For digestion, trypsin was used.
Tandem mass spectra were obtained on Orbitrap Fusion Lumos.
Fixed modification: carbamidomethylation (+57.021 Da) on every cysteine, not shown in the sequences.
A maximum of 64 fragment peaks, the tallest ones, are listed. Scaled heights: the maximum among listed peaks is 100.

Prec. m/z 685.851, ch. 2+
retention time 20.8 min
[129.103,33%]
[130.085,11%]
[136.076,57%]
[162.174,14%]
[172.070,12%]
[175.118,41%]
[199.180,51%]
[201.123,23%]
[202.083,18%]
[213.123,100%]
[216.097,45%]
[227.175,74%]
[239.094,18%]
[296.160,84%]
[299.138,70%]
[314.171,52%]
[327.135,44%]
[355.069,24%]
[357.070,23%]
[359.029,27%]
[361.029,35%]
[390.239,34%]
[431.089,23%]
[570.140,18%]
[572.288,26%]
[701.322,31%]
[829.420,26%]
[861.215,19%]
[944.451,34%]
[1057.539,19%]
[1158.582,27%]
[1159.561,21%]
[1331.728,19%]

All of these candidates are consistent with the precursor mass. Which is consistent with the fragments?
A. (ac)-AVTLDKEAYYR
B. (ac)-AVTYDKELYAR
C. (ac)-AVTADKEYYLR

A fits best. b and y ion matches: 9 for A, 5 for B and 5 for C.

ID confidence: secure, 99%
Explained peaks: [(175.118, "y1"), (572.288, "y4"), (701.322, "y5"), (829.420, "y6"), (944.451, "y7"), (1057.539, "y8"), (1158.582, "y9"), (213.123, "b2"), (314.171, "b3"), (296.160, "b3-H2O"), (201.123, "int(VT)"), (299.138, "int(YY-CO)"), (327.135, "int(YY)"), (136.076, "imm. Y")]